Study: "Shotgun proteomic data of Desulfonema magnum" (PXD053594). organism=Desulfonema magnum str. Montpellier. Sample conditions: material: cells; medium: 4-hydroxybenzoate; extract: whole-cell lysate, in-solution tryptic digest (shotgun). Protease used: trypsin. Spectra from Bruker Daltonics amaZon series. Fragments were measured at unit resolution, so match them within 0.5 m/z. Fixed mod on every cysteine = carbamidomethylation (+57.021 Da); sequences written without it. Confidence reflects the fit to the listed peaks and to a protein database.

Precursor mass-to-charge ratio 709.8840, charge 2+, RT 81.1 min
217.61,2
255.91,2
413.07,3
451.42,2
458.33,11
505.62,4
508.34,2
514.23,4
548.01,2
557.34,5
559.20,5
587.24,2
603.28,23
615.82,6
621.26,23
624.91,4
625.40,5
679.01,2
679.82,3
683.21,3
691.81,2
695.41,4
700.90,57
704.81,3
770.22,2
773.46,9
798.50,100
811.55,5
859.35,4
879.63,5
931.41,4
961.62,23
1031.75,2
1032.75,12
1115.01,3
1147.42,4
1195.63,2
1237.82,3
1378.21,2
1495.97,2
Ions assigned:
* 458.33 = b5
* 587.24 = y5
* 603.28 = b6-H2O
* 621.26 = b6
* 624.91 = y11^2+
* 700.90 = p-H2O^2+
* 798.50 = y7
* 961.62 = y8
* 1032.75 = y9
Peptide call: IGTDAYPNAEVIR
P(correct): 99%
Modified residues: none; Calculated monoisotopic mass: 1417.7201 Da; Share of listed intensity explained: 71%; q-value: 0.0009; From protein: Electron transfer flavoprotein (dnm_006980, A0A975BGC6); Residues: 60-72; Protein's organism: Desulfonema magnum; Residues whose order the peaks leave open: I1-G2, T3-D4, P7-N8, A9-R13